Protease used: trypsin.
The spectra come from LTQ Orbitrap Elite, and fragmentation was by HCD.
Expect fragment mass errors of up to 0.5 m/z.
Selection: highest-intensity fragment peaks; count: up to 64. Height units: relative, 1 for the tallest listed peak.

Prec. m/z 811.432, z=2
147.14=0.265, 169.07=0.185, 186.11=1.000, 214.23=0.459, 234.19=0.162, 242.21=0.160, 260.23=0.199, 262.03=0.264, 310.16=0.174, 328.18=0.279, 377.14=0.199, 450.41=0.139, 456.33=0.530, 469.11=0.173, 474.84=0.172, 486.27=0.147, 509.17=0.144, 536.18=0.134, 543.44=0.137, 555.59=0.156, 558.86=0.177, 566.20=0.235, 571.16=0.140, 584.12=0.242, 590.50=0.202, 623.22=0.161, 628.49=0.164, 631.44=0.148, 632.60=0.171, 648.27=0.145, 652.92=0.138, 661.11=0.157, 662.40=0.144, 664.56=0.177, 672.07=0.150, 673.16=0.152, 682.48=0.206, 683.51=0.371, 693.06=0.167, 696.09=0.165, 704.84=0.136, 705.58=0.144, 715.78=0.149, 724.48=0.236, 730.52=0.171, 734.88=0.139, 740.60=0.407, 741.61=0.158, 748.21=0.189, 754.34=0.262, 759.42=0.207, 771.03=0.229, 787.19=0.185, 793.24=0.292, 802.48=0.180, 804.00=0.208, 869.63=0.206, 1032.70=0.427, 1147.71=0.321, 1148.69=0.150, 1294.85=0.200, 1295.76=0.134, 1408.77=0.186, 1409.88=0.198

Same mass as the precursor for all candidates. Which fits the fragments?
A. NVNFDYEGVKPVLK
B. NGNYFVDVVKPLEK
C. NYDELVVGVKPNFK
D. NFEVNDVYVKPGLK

A fits best. b and y ions matched: 19 for A, 3 for B, 5 for C and 5 for D.

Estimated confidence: 99%
Interpreted peaks:
ion	m/z
a2	186.11
y4	456.33
b2	214.23
y9	1032.70
y7	740.60
y6	683.51
y10	1147.71
b3	328.18
y1	147.14
y8	869.63
y11	1294.85
y2	260.23
y12 isotope	1409.88
y12	1408.77
precursor-H2O++	802.48
b3-H2O	310.16
y2-H2O	242.21
y7 isotope	741.61
y10 isotope	1148.69
y11 isotope	1295.76